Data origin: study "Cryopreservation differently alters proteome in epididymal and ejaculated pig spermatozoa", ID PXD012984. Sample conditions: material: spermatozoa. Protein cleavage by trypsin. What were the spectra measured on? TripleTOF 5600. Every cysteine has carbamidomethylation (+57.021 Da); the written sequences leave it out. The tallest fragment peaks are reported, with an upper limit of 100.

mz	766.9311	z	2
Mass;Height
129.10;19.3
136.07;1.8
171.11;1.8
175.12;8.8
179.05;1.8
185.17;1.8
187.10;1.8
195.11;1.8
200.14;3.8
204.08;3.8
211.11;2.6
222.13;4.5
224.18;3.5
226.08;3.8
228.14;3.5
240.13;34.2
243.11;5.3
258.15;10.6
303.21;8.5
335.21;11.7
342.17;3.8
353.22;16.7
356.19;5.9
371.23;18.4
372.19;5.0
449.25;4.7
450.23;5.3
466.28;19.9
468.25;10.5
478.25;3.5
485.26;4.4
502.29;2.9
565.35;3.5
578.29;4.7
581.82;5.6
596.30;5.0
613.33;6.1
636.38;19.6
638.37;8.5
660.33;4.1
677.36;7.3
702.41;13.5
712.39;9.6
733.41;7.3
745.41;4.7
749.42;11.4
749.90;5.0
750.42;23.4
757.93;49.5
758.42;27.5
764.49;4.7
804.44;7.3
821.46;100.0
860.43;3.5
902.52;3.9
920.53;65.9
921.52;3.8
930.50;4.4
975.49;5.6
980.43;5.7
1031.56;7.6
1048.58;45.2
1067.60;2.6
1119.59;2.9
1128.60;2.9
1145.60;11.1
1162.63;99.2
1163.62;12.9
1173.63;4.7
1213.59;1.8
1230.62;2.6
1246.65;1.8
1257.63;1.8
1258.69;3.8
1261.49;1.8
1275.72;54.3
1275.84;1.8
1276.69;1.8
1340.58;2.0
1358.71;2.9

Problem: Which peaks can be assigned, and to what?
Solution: {"y(1)": 175.12, "y(2)": 303.21, "y(3)": 466.28, "y(4)": 565.35, "y(5)": 636.38, "y(6)": 750.42, "y(7)": 821.46, "y(8)": 920.53, "y(9)": 1048.58, "y(10)": 1162.63, "y(10)²⁺": 581.82, "y(11)": 1275.72, "y(11)²⁺": 638.37, "y(12)²⁺": 702.41, "b(2)": 258.15, "b(3)": 371.23, "b(5)": 613.33, "b(6)": 712.39, "b(8)²⁺": 449.25, "b(10)": 1067.60, "b(11)": 1230.62, "y(6)-NH3": 733.41, "y(7)-NH3": 804.44, "y(9)-NH3": 1031.56, "y(10)-NH3": 1145.60, "y(11)-NH3": 1258.69, "b(2)-H2O": 240.13, "b(3)-H2O": 353.22, "b(4)-NH3": 468.25, "b(5)-NH3": 596.30, "prec-H2O²⁺": 757.93, "prec-NH3²⁺": 758.42, "internal NQV": 342.17, "imm(Y)": 136.07}

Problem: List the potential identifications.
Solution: {"EKLNQVANAVYKR": "almost certain, 99%"}

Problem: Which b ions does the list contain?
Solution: b2, b3, b5, b6, b8, b10 and b11.

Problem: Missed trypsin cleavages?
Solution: The peptide has 2, after K2 and K12.

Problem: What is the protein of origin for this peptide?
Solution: Izumo sperm-egg fusion protein 4 (A0A4X1VNQ0), residues 198 to 210 (not unique: other genes encoding it, 9).